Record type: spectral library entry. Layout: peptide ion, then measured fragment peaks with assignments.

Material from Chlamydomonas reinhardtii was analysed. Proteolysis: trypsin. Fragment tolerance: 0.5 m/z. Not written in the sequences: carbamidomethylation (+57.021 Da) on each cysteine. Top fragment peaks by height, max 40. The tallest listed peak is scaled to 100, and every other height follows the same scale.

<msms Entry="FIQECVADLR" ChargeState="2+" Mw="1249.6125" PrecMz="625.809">
<moz>233.15 261.12 288.24 389.22 403.25 474.36 486.94 490.35 495.91 500.30 518.32 571.38 572.60 573.35 577.35 580.68 593.06 607.45 608.40 609.53 616.65 617.43 649.69 686.41 690.50 693.06 694.34 695.18 733.39 734.33 752.94 766.82 767.57 777.43 848.44 862.47 863.48 963.45 990.54 991.52</moz>
<y>27 18 49 22 41 46 65 11 100 11 18 11 10 23 18 13 19 15 16 15 70 20 18 11 10 11 18 11 40 14 11 10 10 17 20 68 23 23 70 29</y>
<ion>"a2" "b2" "y2" "b3" "y3" "y4" "y8-H2O(2+)" "a4" "y8(2+)" "b4-H2O" "b4" "" "" "y5" "" "" "" "" "" "" "p-H2O(2+)" "" "" "" "" "" "" "" "y6" "y6 isotope" "" "" "" "b6" "b7" "y7" "y7 isotope" "b8" "y8" "y8 isotope"</ion>
</msms>
Certainty: secure, 99%